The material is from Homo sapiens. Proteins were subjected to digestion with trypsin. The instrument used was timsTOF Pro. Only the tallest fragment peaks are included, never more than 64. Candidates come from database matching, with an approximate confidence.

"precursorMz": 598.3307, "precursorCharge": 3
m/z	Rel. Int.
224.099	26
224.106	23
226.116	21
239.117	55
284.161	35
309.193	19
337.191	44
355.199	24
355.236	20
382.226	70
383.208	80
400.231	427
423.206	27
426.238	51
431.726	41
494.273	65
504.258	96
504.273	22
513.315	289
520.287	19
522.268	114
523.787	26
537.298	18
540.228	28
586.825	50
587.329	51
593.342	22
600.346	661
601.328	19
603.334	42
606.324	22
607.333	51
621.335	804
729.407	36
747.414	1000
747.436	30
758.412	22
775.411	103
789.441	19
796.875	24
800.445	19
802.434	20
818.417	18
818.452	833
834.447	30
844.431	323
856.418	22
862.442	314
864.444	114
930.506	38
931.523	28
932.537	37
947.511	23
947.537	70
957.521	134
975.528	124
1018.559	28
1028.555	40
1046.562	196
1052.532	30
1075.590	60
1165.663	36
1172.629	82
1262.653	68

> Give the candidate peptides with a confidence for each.
1. THPSVVPGSIAFSLPQR [0.99]

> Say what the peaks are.
b2+ (239.12) | int PSV (284.16) | int PGSI (355.20) | y3-NH3+ (383.21) | y3+ (400.23) | int SLPQ (426.24) | b9++ (431.73) | a5+ (494.27) | b5-H2O+ (504.26) | y4+ (513.32) | b5+ (522.27) | b11++ (523.79) | y11++ (586.83) | y11++ 13C (587.33) | a6+ (593.34) | y5+ (600.35) | b6+ (621.34) | y14++ (729.41) | y6+ (747.41) | b8+ (775.41) | y7-H2O+ (800.45) | y7+ (818.45) | a9+ (834.45) | b9-H2O+ (844.43) | b9+ (862.44) | a10+ (947.54) | b10-H2O+ (957.52) | b10+ (975.53) | y9+ (1018.56) | b11-H2O+ (1028.56) | b11+ (1046.56) | y10+ (1075.59) | b13-H2O+ (1262.65)

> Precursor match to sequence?
The calculated m/z equals 598.3283; accordingly, the error equals +4.0 ppm.

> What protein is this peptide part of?
Vesicle-fusing ATPase (NSF, P46459), residues 51 to 67.

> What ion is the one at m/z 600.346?
The peak at m/z 600.346 comes from y5+, that is, the last 5 residues (SLPQR), charge 1+.